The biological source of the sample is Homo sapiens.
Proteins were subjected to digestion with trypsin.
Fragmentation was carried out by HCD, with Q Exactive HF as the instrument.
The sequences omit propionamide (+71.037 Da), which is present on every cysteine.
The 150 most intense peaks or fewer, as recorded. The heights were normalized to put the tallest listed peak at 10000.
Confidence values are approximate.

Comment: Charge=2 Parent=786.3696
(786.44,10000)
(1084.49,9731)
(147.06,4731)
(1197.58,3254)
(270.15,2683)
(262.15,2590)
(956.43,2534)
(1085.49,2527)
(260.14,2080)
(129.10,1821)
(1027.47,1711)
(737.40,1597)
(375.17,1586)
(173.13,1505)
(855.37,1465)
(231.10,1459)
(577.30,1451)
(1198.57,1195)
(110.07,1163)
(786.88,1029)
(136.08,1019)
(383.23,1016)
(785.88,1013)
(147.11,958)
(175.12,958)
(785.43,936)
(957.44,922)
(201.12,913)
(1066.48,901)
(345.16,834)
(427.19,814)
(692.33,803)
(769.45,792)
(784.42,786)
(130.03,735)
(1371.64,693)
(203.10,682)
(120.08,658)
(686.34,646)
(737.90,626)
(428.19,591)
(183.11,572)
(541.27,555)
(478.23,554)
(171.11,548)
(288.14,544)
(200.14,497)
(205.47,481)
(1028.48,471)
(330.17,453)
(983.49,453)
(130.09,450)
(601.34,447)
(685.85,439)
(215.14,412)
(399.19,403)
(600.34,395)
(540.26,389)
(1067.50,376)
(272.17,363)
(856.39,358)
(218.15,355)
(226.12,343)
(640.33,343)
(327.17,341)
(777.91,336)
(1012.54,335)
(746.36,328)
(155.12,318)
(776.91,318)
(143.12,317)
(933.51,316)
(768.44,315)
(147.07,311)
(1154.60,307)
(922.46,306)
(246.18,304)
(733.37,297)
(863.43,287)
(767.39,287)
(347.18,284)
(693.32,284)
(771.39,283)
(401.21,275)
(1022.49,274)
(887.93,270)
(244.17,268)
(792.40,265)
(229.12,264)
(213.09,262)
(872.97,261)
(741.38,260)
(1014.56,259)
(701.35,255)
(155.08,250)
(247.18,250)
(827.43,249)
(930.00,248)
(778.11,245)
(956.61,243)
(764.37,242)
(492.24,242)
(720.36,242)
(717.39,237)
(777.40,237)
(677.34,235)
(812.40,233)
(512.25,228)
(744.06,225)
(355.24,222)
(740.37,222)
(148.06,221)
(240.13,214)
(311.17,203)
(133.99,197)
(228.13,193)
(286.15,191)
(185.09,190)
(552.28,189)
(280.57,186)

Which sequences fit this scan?
SLCIGATYDVTDSR
Posterior probability: 0.99
Other candidates: -

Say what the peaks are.
ion	m/z
immonium Y	136.08
int IG-CO	143.12
int IG	171.11
a2	173.13
y1	175.12
b2-H2O	183.11
b2	201.12
int LC-CO	260.14
y2	262.15
int LC	288.14
int CIG	345.16
a3	347.18
b3	375.17
y4	478.23
y5	577.30
y6	692.33
y7	855.37
y8	956.43
y8 isotope	957.44
y9	1027.47
y10-H2O	1066.48
y10	1084.49
y10 isotope	1085.49
y11	1197.58
y11 isotope	1198.57
y12	1371.64

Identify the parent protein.
Pescadillo homolog (PES1, O00541), residues 359 to 372.

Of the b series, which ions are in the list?
b2 and b3.

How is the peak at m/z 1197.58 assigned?
The peak at m/z 1197.58 is the ion y11, which here means the last 11 residues (IGATYDVTDSR), charge 1+.

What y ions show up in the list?
y1, y2, y4, y5, y6, y7, y8, y9, y10, y11 and y12.